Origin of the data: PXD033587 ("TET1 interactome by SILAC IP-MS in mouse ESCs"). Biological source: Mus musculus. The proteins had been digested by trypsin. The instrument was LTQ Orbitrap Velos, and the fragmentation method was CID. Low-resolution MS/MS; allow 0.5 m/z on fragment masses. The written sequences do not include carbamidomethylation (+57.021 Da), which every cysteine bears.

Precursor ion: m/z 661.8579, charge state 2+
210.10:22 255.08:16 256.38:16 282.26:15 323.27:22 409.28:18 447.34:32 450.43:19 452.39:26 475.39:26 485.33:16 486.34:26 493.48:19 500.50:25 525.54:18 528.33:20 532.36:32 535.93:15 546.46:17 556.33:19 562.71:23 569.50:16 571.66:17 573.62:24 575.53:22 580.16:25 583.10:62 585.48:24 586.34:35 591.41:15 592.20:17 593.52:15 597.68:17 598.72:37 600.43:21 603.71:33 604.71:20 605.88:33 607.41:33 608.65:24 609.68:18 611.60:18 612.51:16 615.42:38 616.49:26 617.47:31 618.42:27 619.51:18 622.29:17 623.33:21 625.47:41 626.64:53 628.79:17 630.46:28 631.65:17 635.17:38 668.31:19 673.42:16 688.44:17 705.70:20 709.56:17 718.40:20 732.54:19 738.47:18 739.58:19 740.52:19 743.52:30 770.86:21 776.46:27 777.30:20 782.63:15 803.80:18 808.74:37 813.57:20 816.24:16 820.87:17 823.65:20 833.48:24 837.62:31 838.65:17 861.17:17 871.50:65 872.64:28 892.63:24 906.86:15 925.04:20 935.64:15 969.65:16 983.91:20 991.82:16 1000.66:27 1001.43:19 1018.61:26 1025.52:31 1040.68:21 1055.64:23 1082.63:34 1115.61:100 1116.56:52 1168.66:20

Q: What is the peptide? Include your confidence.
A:
#1 AK[+8.0142]DEQSAVSMLK[+8.0142] (very strong)

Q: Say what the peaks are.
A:
  1115.61 y10
  871.50 y8
  626.64 y11++
  1116.56 y10 iso1
  837.62 b8
  743.52 y7
  872.64 y8 iso1
  1000.66 y9
  486.34 y4
  452.39 b4
  585.48 y5
  1055.64 b10
  323.27 b3
  1168.66 b11
  738.47 b7
  838.65 b8 iso1

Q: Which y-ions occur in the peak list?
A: y4, y5, y7, y8, y9, y10 and y11.

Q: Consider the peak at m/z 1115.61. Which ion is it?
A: At m/z 1115.61 the ion is y10, which denotes the last 10 residues (DEQSAVSMLK), charge 1+.

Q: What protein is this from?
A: Spectrin beta chain, non-erythrocytic 1 (Sptbn1, Q62261), residues 1621 to 1632.

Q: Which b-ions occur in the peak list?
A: b3, b4, b7, b8, b10 and b11.